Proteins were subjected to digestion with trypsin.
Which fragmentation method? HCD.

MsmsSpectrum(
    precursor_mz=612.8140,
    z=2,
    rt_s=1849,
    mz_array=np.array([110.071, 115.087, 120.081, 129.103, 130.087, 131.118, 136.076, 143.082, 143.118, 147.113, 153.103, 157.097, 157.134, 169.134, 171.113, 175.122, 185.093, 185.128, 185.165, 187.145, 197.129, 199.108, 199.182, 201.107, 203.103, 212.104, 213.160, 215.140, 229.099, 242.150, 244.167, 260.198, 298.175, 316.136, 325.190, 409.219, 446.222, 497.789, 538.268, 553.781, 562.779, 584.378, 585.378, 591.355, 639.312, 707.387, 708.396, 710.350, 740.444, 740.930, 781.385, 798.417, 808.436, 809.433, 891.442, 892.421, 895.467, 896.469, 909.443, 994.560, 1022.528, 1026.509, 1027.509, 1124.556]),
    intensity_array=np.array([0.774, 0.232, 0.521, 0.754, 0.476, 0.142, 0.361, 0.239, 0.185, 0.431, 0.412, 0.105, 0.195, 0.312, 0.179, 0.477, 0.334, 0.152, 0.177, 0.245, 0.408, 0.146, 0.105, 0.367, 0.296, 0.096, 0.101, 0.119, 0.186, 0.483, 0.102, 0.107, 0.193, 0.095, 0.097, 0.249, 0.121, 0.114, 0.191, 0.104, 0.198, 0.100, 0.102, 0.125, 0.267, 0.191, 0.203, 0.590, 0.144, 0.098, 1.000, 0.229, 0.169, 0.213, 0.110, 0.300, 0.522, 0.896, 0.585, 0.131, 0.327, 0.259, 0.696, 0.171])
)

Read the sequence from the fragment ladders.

Precursor neutral mass is 1223.613 Da (m/z 612.8140, charge state 2+).

With water plus a proton (19.018) as the starting point, the y ladder from the C-terminus reads:
y1 175.122: +156.104 = R
y3 409.219: +234.097 = tentatively A + Y, or F + S, or H + P, order unknown
y4 538.268: +129.049 = E
y5 639.312: +101.044 = T
y6 710.350: +71.038 = A
y7 781.385: +71.035 = A
y8 909.443: +128.058 = Q
y9 1022.528: +113.085 = L/I
Taking the last y ion from MH+ leaves 202.09 = tentatively A + M, or C + V, or T + T, order unknown

What the steps support is [gap 202.09]LQAATE[gap 234.097]R; they leave the rest open. L is written for L/I.

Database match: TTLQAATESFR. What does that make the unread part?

202.09: TT, 202.095 by calculation
234.097: SF, 234.100 by calculation
Calculated mass 1223.615 Da; observed 1223.613 Da.

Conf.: near certain, 99%
Ions assigned:
120.08 → imm(F)
175.12 → y1
185.09 → b2-H2O
203.10 → b2
298.18 → b3-H2O
409.22 → y3
446.22 → y8-H2O++
538.27 → y4
553.78 → y10-NH3++
639.31 → y5
710.35 → y6
781.39 → y7
891.44 → y8-H2O
892.42 → y8-NH3
909.44 → y8
1022.53 → y9